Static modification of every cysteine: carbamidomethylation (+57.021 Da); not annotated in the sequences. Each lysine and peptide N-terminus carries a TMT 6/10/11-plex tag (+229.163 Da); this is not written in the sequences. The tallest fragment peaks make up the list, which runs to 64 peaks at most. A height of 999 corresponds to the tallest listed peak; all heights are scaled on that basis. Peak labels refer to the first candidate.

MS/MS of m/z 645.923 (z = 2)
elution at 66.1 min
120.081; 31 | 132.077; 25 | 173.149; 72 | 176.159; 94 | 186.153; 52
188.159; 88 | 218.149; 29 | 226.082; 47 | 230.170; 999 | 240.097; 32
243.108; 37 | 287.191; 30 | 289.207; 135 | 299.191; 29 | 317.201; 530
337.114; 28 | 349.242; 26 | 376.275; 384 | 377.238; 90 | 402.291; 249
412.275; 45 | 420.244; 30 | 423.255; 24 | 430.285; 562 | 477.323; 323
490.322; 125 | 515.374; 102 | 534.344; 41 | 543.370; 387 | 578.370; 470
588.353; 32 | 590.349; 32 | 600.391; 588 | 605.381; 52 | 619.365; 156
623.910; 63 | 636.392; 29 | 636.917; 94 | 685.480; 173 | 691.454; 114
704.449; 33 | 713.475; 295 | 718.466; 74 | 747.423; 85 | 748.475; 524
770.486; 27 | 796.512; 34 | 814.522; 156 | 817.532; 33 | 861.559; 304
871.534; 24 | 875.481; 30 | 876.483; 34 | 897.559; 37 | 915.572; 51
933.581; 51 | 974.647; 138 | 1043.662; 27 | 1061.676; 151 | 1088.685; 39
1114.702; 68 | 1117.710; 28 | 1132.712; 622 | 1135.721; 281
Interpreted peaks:
m/z 376.275: y1 +K
m/z 477.323: y2 +T
m/z 578.370: y3 +T
m/z 691.454: y4 +I
m/z 748.475: y5 +G
m/z 861.559: y6 +L
m/z 974.647: y7 +L
m/z 317.201: b1 +S
m/z 430.285: b2 +L
m/z 543.370: b3 +L
m/z 600.391: b4 +G
m/z 713.475: b5 +I
m/z 814.522: b6 +T
m/z 915.572: b7 +T
m/z 412.275: b2-18
m/z 796.512: b6-18
m/z 897.559: b7-18
m/z 289.207: a1
m/z 402.291: a2
m/z 515.374: a3
m/z 685.480: a5
m/z 636.917: parent-18^2
m/z 230.170: cleaved tag
Assignment: SLLGITTK
Estimated probability: 99%
Runners-up: none
Modifications: only the fixed ones | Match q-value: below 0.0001 | Stretches of unproven order: none

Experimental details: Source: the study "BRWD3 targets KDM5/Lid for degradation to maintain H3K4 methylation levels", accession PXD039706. The material is from Drosophila melanogaster. Recorded for this sample: material: embryos; time: 18-24 h after egg laying; extract: anti-HA immunoprecipitation; mixed conditions: BRWD3-HA IP and Oregon-R control IP, 3 replicates each. The proteins had been digested by trypsin. Fragmentation by HCD; spectra measured on Orbitrap Fusion.